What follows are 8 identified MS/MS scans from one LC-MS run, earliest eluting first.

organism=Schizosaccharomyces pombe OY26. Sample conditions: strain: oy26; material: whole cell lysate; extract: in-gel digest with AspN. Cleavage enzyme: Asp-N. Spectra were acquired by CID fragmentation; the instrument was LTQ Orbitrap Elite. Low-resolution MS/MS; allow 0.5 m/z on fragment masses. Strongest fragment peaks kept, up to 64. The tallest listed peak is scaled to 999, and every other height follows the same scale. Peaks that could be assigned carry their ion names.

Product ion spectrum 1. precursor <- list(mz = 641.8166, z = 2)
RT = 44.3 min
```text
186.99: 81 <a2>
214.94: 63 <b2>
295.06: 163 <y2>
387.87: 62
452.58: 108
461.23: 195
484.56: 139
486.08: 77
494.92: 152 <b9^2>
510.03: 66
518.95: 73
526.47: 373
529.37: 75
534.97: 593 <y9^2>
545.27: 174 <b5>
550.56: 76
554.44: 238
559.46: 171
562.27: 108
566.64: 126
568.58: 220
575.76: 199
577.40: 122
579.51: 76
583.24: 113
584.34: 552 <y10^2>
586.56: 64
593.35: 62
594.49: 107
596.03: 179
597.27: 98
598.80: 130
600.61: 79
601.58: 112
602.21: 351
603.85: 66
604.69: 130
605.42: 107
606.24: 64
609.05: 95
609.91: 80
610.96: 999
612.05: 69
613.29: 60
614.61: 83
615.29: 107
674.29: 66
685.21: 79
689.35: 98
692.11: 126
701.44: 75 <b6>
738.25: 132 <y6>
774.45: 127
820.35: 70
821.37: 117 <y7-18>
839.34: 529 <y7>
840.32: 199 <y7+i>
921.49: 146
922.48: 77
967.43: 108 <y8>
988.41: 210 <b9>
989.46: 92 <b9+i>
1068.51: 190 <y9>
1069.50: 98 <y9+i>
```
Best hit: DVTKTRGTEFE
ID confidence: 0.99
Other possibilities: none in contention
Elemental formula: C54H87N15O21; Backbone bonds with an ion: 7 of 10; Protein match: Putative ATP-dependent RNA helicase ste13 (ste13, Q09181)

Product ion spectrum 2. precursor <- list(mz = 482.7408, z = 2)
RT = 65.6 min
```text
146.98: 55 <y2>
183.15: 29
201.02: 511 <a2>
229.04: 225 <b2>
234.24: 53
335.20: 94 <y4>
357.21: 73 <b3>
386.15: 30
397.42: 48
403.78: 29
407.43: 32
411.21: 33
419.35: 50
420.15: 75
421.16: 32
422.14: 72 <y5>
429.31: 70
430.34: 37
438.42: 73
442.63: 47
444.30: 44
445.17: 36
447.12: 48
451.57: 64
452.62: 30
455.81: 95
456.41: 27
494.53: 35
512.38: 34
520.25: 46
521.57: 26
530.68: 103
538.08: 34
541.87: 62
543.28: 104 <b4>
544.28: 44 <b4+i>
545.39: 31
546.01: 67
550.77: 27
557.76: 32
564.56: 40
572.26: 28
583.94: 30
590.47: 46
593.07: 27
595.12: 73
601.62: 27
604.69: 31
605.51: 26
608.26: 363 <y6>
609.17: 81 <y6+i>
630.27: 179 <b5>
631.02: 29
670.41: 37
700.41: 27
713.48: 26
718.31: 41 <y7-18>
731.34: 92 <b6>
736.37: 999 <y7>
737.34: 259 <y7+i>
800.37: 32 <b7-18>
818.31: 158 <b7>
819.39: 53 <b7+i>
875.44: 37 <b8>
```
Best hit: DIKWSTSGA
ID confidence: 0.99
Other possibilities: none in contention
Elemental formula: C42H65N11O15; Backbone bonds with an ion: 7 of 8; Protein match: Glyceraldehyde-3-phosphate dehydrogenase 1 (tdh1, P78958)

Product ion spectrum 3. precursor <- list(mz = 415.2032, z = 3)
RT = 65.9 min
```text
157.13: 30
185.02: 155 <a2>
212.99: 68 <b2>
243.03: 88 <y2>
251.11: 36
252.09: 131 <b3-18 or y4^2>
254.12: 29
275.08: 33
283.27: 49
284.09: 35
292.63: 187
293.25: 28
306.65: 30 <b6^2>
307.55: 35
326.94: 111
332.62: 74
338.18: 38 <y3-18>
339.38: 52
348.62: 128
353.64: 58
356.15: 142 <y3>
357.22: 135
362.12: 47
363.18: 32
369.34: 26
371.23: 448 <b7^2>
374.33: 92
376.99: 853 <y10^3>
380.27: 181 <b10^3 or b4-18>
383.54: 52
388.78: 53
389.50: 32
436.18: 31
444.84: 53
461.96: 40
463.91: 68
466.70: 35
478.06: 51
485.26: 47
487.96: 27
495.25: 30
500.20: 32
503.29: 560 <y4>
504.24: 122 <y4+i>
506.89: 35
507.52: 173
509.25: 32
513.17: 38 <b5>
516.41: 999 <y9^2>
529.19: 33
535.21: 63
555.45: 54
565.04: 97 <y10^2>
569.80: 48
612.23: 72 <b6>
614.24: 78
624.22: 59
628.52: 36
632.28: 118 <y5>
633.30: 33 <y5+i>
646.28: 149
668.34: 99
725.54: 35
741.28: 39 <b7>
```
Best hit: DPGKDVEFLHS
ID confidence: 0.99
Other possibilities: none in contention
Elemental formula: C55H82N14O19; Backbone bonds with an ion: 7 of 10; Protein match: Probable proteasome subunit alpha type-4 (pre6, Q10329)

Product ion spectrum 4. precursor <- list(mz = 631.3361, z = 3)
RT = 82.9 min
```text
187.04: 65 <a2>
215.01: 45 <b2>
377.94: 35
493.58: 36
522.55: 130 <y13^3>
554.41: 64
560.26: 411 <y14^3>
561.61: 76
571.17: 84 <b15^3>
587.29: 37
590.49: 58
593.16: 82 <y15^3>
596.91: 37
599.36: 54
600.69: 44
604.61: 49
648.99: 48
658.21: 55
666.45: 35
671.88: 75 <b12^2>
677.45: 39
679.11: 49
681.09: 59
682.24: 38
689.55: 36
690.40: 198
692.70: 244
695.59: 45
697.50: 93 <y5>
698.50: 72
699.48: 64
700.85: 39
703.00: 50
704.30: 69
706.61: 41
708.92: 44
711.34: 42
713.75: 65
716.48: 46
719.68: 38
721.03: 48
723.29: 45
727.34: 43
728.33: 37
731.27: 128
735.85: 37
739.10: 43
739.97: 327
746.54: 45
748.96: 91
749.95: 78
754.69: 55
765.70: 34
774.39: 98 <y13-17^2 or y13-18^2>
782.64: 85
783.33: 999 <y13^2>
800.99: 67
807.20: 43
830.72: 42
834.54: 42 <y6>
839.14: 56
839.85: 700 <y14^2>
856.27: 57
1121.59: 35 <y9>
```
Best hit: DVISVEKTGEHFRLVY
ID confidence: 0.90
Other possibilities: none in contention
Elemental formula: C86H134N22O26; Backbone bonds with an ion: 8 of 15

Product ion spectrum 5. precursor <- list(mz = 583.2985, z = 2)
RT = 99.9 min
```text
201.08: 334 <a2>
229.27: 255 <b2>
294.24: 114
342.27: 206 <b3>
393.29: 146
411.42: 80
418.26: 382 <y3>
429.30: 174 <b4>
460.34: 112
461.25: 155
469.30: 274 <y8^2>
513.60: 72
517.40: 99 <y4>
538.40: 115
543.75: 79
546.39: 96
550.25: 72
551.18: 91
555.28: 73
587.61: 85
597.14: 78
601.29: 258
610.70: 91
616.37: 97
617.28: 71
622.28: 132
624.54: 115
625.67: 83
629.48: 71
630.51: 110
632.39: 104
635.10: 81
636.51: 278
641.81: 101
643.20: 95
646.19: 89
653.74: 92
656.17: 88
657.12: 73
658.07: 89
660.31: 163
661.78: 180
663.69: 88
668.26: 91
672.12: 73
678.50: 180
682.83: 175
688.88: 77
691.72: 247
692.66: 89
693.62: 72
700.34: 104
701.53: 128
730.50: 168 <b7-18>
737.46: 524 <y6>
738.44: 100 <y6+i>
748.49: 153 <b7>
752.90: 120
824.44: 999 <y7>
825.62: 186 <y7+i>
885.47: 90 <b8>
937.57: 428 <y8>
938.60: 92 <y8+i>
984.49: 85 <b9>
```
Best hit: DLLSYGVHVY
ID confidence: 0.99
Other possibilities: none in contention
Elemental formula: C55H80N12O16; Backbone bonds with an ion: 7 of 9; Protein match: Tripeptidyl-peptidase 2 homolog (tpp2, Q9UT05)

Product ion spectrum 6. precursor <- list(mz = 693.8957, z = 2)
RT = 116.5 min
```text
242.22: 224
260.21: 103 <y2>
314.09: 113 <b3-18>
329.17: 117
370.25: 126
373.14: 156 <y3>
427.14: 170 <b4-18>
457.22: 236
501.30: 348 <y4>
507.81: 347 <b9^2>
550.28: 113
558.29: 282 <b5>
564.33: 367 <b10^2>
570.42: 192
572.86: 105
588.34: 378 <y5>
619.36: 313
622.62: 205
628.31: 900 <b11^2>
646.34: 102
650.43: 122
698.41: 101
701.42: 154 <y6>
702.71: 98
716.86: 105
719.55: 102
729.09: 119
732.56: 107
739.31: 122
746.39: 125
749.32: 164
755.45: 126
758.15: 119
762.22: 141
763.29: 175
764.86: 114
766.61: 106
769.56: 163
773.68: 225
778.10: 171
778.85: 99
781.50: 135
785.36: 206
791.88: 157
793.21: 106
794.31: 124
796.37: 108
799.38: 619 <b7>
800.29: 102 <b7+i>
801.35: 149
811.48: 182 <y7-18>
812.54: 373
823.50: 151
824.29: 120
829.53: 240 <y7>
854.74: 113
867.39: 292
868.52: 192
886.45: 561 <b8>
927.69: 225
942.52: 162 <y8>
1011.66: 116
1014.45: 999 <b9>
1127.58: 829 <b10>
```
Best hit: DESLLQLSKLQL
ID confidence: 0.99
Other possibilities: none in contention
Elemental formula: C61H107N15O21; Backbone bonds with an ion: 8 of 11; Protein match: Endocytosis protein end4 (end4, Q9P6L5)

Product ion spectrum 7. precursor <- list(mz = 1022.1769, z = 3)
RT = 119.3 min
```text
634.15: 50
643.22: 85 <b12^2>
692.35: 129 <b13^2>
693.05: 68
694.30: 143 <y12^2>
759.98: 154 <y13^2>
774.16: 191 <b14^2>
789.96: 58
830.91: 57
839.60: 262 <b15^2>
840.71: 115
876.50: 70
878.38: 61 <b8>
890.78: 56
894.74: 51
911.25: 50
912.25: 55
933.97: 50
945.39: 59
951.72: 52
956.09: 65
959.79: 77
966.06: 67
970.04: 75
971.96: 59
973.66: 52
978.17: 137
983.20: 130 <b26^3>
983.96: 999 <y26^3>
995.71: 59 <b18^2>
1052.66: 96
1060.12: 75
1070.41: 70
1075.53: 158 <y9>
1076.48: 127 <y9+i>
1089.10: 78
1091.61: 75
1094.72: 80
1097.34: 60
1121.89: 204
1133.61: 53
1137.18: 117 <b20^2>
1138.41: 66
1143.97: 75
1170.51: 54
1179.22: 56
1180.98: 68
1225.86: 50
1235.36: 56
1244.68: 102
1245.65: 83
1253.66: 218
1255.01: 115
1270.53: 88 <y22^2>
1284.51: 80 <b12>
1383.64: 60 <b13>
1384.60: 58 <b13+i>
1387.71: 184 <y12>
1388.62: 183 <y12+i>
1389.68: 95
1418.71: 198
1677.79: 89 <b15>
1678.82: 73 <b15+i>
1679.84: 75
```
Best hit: DVPVDHNTPPLVVYMPNTPWTMKSNLV
ID confidence: 0.90
Other possibilities: none in contention
Elemental formula: C139H214N34O40S2; Backbone bonds with an ion: 10 of 26; Protein match: Probable lysophospholipase 2 (plb2, Q9UTH5)

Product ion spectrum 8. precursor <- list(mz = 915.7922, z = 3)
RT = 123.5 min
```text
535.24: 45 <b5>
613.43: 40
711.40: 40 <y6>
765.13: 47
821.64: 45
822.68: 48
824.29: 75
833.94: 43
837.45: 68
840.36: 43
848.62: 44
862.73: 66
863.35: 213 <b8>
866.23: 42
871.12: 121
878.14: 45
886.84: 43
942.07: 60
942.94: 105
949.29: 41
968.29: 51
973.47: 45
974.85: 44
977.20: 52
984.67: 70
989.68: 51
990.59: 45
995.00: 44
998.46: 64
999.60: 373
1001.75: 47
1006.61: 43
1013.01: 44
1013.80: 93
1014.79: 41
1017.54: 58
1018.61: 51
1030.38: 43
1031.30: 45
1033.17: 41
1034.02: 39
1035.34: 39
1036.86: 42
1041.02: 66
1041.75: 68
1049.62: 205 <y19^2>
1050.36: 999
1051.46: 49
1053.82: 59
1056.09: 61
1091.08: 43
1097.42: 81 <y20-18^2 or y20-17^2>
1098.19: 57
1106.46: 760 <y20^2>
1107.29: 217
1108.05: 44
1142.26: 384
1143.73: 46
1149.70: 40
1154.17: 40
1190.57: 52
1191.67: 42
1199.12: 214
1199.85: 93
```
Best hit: DSFNALTNAGLLNYAVKEIGEKC[+57.0215]AF
ID confidence: 0.90
Other possibilities: none in contention
Elemental formula: C122H189N31O39S; Backbone bonds with an ion: 4 of 24; Protein match: Probable DNA-directed RNA polymerase I subunit RPA2 (rpa2, Q9P7X8)